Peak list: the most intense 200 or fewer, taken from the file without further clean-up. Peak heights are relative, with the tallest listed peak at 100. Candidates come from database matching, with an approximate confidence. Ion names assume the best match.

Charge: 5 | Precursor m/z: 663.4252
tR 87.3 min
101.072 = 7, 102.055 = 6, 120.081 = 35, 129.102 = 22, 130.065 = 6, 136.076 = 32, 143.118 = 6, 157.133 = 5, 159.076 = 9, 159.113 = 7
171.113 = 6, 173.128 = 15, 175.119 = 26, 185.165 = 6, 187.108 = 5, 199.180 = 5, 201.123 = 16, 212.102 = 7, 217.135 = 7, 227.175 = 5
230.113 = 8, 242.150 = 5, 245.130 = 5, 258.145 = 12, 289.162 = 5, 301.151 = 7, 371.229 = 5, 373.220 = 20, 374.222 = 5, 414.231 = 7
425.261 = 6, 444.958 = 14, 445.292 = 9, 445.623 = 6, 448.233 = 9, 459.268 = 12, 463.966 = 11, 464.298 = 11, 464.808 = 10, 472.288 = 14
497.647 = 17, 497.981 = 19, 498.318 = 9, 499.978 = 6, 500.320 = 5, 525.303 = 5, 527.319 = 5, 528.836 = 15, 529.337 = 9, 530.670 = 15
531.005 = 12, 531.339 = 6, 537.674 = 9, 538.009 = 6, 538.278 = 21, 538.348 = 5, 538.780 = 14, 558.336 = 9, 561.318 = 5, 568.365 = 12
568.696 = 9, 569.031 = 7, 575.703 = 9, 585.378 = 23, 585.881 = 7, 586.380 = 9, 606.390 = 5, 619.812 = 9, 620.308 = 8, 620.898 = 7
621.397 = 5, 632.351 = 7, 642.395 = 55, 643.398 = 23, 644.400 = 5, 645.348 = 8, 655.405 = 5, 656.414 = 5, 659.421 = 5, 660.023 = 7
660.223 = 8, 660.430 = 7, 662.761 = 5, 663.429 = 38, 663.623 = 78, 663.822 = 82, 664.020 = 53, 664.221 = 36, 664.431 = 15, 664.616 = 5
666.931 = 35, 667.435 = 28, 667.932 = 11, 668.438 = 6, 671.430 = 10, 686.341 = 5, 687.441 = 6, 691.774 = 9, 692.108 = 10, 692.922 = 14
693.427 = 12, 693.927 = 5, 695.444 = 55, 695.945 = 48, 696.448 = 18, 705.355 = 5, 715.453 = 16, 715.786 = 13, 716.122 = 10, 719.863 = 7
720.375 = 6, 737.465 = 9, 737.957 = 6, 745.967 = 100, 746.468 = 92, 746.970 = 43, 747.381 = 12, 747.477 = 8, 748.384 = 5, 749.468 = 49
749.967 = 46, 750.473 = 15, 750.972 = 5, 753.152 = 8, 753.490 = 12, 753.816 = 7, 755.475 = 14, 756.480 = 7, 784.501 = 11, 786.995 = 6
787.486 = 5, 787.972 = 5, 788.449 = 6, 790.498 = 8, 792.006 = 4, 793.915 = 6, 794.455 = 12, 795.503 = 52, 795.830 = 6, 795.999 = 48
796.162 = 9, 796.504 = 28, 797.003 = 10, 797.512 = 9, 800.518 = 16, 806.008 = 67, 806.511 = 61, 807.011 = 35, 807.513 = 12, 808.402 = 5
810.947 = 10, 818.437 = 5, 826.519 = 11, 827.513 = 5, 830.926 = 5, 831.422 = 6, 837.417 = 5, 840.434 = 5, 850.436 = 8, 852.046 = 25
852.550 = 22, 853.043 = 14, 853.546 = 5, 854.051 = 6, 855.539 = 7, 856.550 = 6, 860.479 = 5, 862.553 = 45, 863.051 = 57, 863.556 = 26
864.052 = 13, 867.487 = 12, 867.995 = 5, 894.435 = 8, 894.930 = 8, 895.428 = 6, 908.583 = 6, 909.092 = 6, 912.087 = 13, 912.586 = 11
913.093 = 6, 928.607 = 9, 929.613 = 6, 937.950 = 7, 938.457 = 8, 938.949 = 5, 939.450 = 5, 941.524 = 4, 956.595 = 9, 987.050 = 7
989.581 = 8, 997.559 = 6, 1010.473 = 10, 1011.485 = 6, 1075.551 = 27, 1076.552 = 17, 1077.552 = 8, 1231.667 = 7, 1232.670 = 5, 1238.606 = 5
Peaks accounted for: 175.12 (y1), 666.93 (y11++), 444.96 (y11+++), 695.44 (y12++), 463.97 (y12+++), 745.97 (y13++), 497.65 (y13+++), 795.50 (y14++), 530.67 (y14+++), 852.05 (y15++), 568.37 (y15+++), 908.58 (y16++), 691.77 (y19+++), 715.45 (y20+++), 753.15 (y21+++), 800.52 (b7), 928.61 (b8), 464.81 (b8++), 528.84 (b9++), 585.38 (b10++), 620.90 (b11++), 692.92 (b13++), 749.47 (b14++), 499.98 (b14+++), 806.01 (b15++), 537.67 (b15+++), 862.55 (b16++), 912.09 (b17++), 787.00 (y14-NH3++), 655.41 (b12-H2O++), 660.02 (p-NH3^5), 143.12 (int. GL-CO), 159.08 (int. AS), 171.11 (int. GL), 173.13 (int. VT-CO), 199.18 (int. LL-CO), 201.12 (int. VT), 227.18 (int. LL), 242.15 (int. QL), 258.15 (int. SGL), 371.23 (int. SGLL), 101.07 (imm. Q), 120.08 (imm. F), 445.29 (y11+++ M+1), 445.62 (y11+++ M+2), 464.30 (y12+++ M+1), 497.98 (y13+++ M+1), 498.32 (y13+++ M+2), 529.34 (b9++ M+1), 531.01 (y14+++ M+1), 531.34 (y14+++ M+2), 538.01 (b15+++ M+1), 538.35 (b15+++ M+2), 568.70 (y15+++ M+1), 569.03 (y15+++ M+2), 585.88 (b10++ M+1), 586.38 (b10++ M+2), 621.40 (b11++ M+1), 660.22 (p-NH3^5 M+1), 660.43 (p-NH3^5 M+2), 667.44 (y11++ M+1), 667.93 (y11++ M+2), 668.44 (y11++ M+3), 692.11 (y19+++ M+1), 693.43 (b13++ M+1), 693.93 (b13++ M+2), 695.95 (y12++ M+1), 696.45 (y12++ M+2), 715.79 (y20+++ M+1), 716.12 (y20+++ M+2), 746.47 (y13++ M+1), 746.97 (y13++ M+2), 747.48 (y13++ M+3), 749.97 (b14++ M+1), 750.47 (b14++ M+2), 750.97 (b14++ M+3), 753.49 (y21+++ M+1), 796.00 (y14++ M+1), 796.50 (y14++ M+2), 797.00 (y14++ M+3), 806.51 (b15++ M+1), 807.01 (b15++ M+2), 807.51 (b15++ M+3), 852.55 (y15++ M+1), 863.05 (b16++ M+1), 863.56 (b16++ M+2), 864.05 (b16++ M+3), 909.09 (y16++ M+1), 912.59 (b17++ M+1), 913.09 (b17++ M+2), 929.61 (b8 M+1)
Top hit: GKRVVFLKQLASGLLLVTGPLVLNRVPLRR 0.90
Modified residues: none
Chemical formula: C153H270N46O35
Bond coverage: 13 of 29
Source protein: Large ribosomal subunit protein eL6 (RPL6, Q02878)
Neutral mass: 3312.090 Da
Residues whose order the peaks leave open: G1-L7, S12-G13, P20-R29

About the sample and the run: The sample derives from Homo sapiens. Conditions of this sample: extract: K-GG peptide immunoprecipitation; dose: 15 mg protein input. The protein sample was treated with trypsin for digestion. Fragmentation = HCD.